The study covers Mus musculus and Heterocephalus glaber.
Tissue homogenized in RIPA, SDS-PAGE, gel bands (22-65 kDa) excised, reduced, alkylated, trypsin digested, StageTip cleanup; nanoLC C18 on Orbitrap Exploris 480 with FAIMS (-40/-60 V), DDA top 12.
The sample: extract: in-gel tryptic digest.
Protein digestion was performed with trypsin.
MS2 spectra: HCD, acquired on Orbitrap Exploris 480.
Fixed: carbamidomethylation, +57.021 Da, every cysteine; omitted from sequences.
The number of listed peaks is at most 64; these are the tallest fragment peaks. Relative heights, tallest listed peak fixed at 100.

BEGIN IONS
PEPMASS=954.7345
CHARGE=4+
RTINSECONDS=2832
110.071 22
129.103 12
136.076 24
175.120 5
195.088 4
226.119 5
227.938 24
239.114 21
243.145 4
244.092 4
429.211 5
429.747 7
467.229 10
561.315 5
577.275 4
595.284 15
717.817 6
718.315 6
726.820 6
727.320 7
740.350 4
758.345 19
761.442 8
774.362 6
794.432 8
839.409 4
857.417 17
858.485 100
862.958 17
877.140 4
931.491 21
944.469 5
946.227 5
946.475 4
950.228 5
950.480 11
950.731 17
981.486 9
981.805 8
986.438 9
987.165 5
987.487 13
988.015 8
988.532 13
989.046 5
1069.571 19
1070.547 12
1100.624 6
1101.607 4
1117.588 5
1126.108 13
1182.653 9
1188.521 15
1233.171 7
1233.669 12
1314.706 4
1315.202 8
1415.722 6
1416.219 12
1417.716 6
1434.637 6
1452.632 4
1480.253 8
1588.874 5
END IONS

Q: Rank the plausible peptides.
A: HTLDQYVESDYTLLYLHHGLTSENKPSLSWLR (99%)

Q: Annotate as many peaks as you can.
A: 110.071 [immonium H]; 136.076 [immonium Y]; 175.120 [y1]; 195.088 [internal HG]; 239.114 [b2]; 243.145 [internal NK]; 244.092 [internal DQ]; 429.211 [b7^2+]; 429.747 [y7^2+]; 467.229 [b4]; 561.315 [y4]; 577.275 [b5-H2O]; 595.284 [b5]; 717.817 [b12-H2O^2+]; 718.315 [b12-H2O^2+ isotope]; 726.820 [b12^2+]; 727.320 [b12^2+ isotope]; 758.345 [b6]; 774.362 [b13-H2O^2+]; 794.432 [y14^2+]; 839.409 [b7-H2O]; 857.417 [b7]; 858.485 [y7]; 862.958 [y15^2+]; 931.491 [y16^2+]; 950.228 [precursor-H2O^4+]; 950.480 [precursor-NH3^4+]; 950.731 [precursor-NH3^4+ isotope]; 987.165 [y25^3+]; 1069.571 [y18^2+]; 1100.624 [y9]; 1117.588 [y19-NH3^2+]; 1126.108 [y19^2+]; 1182.653 [y20^2+]; 1188.521 [b10]; 1233.171 [y21^2+]; 1233.669 [y21^2+ isotope]; 1314.706 [y22^2+]; 1315.202 [y22^2+ isotope]; 1415.722 [y24^2+]; 1416.219 [y24^2+ isotope]; 1434.637 [b12-H2O]; 1452.632 [b12]; 1480.253 [y25^2+]

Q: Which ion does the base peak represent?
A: The peak at m/z 858.485 is the ion y7, which here means the last 7 residues (PSLSWLR), charge 1+.